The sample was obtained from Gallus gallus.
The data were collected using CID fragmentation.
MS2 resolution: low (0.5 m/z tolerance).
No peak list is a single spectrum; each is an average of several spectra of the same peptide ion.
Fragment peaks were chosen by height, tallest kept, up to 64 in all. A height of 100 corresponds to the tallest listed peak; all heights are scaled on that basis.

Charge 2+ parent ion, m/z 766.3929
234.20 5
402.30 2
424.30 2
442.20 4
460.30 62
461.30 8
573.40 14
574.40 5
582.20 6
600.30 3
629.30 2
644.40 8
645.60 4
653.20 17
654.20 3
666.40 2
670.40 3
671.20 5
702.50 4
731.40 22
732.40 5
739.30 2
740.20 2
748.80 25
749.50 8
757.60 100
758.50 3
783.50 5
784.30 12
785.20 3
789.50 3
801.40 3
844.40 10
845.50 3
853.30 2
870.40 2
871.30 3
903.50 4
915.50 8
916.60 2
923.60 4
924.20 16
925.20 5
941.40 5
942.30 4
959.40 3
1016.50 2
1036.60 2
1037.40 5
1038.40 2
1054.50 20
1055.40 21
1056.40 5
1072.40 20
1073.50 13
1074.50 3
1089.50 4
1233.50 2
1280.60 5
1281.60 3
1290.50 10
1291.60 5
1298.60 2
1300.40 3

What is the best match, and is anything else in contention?
QLGC[+57.0215]GTALSALPESK (confidence 99%)

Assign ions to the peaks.
234.20 = y2, 460.30 = y4, 461.30 = y4 M+1, 573.40 = y5, 574.40 = y5 M+1, 600.30 = b6-NH3, 644.40 = y6, 645.60 = y6 M+1, 670.40 = b7-H2O, 671.20 = b7-NH3, 702.50 = y14^2, 731.40 = y7, 732.40 = y7 M+1, 757.60 = parent-H2O^2, 783.50 = b8-H2O, 784.30 = b8-NH3, 785.20 = b8-NH3 M+1, 801.40 = b8, 844.40 = y8, 845.50 = y8 M+1, 870.40 = b9-H2O, 871.30 = b9-NH3, 915.50 = y9, 916.60 = y9 M+1, 941.40 = b10-H2O, 959.40 = b10, 1016.50 = y10, 1054.50 = b11-H2O, 1055.40 = b11-NH3 or y11-H2O, 1072.40 = b11, 1280.60 = b13-H2O, 1290.50 = y13, 1291.60 = y13 M+1, 1298.60 = b13